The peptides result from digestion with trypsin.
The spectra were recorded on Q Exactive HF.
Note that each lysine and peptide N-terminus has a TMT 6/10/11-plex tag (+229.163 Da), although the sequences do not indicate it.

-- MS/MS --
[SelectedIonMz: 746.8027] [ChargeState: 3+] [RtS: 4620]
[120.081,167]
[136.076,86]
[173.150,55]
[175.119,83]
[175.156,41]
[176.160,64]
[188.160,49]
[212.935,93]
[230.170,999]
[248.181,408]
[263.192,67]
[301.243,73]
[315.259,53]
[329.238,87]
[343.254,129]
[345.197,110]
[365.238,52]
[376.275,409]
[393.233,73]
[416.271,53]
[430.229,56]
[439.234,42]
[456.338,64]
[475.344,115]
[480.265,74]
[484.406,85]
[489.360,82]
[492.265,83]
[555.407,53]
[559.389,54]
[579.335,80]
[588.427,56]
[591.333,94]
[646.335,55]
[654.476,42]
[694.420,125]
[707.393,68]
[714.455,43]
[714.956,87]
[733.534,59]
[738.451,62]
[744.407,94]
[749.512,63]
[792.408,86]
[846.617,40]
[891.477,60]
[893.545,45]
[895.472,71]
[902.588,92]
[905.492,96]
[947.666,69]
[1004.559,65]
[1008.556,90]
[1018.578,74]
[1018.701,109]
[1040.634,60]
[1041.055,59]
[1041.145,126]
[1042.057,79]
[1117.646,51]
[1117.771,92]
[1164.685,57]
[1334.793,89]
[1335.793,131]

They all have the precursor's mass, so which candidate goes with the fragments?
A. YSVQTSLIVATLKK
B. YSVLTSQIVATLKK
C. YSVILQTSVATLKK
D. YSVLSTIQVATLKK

Option A: YSVQTSLIVATLKK. Matched b and y ion counts: 13 for A, 11 for B, 10 for C and 10 for D.

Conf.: near certain, 99%
Matched peaks:
136.076,imm Y
230.170,tag ion
365.238,a1
376.275,y1
393.233,b1
430.229,internal-QTSL
480.265,b2
559.389,y6++
579.335,b3
707.393,b4
733.534,y2
846.617,y3
895.472,b6
947.666,y4
1008.556,b7
1018.701,y5
1117.771,y6
Likely also present: DFVSNLIVK, 2+, precursor 746.96. Ions: y2 475.344, b2 492.265, y3 588.427, b3 591.333, b5 792.408, y6 902.588, b6 905.492, b7 1018.578, b8 1117.646